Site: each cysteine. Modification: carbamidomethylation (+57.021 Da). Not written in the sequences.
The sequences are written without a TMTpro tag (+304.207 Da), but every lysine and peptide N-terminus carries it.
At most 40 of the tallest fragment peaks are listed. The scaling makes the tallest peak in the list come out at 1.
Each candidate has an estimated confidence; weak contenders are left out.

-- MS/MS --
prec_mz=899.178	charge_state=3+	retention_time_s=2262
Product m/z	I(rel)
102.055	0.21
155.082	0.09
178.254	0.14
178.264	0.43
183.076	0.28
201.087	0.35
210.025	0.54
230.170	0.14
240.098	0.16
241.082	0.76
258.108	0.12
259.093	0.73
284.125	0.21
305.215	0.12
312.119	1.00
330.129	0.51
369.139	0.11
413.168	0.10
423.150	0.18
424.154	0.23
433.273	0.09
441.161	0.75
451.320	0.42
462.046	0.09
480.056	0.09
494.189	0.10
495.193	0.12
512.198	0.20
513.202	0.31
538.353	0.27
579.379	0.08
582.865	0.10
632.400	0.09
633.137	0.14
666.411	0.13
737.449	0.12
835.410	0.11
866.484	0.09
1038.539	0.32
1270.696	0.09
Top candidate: QGKLEVEGGPGEQAQQK
Match confidence: strong
Modifications: only the fixed ones | Molecular formula: C98[13C]21H198N26[15N]6O37 | Backbone bonds with an ion: 5 of 16 | Source protein: Transcription elongation factor A protein-like 5 (Tceal5, Q8CCT4) | Protein's organism: Mus musculus | Observed mass: 2694.512 Da | Order not shown by the fragments: G2-E5, E7-Q15
Matched peaks: 102.055 E immonium | 305.215 whole tag | 433.273 b1 | 451.320 y1 | 579.379 y2 | 582.865 b5(2+) | 632.400 b6(2+)

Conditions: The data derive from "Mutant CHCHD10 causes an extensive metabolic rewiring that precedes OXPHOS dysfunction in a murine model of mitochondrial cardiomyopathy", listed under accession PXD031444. The origin of the sample is Mus musculus. Protein digestion was performed with trypsin. Measured on Orbitrap Fusion Lumos (HCD).